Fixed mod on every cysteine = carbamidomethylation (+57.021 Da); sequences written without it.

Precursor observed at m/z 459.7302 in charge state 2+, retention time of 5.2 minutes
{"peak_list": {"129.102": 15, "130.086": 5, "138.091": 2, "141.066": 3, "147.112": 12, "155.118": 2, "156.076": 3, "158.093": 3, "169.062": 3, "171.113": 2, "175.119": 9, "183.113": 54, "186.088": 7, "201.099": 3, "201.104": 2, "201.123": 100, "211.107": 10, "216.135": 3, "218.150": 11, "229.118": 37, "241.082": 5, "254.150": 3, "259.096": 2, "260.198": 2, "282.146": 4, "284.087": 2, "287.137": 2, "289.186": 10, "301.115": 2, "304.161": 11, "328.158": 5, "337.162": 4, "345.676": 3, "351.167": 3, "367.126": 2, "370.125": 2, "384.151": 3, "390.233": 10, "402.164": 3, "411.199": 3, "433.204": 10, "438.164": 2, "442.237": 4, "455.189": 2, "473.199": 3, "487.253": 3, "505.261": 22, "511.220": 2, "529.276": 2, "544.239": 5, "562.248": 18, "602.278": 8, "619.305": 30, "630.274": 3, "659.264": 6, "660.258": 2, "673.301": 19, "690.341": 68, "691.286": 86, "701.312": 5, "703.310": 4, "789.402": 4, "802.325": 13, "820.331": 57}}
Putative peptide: EVANDTAAK
Estimated probability: 0.99
Precursor mass error: +0.5 ppm
Intensity explained: 52%
Backbone bonds with an ion: 8 of 8
Observed mass: 917.446 Da
Ion assignments: y_1-H2O+ = 129.102; y_1-NH3+ = 130.086; y_1+ = 147.112; int. AN-CO = 158.093; int. VA = 171.113; int. AN = 186.088; a_2+ = 201.123; b_2-H2O+ = 211.107; y_2+ = 218.150; b_2+ = 229.118; b_3-H2O+ = 282.146; y_3+ = 289.186; int. AND = 301.115; y_7-NH3++ = 337.162; y_7++ = 345.676; y_4+ = 390.233; int. ANDT = 402.164; y_5-H2O+ = 487.253; y_5+ = 505.261; b_5-H2O+ = 511.220; y_6-NH3+ = 602.278; y_6+ = 619.305; b_6+ = 630.274; y_7+ = 690.341; b_7+ = 701.312; y_8+ = 789.402

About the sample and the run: Sampled organism(s): Scophthalmus maximus. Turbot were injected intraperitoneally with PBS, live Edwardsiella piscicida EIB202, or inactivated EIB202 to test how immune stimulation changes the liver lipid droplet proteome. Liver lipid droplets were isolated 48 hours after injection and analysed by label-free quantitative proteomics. Conditions of this sample: material: liver lipid droplets; time: 48 hours post-injection; treatment: PBS injection (control). enzyme=trypsin. The mass spectrometer used was Q Exactive HF, with HCD as the fragmentation method.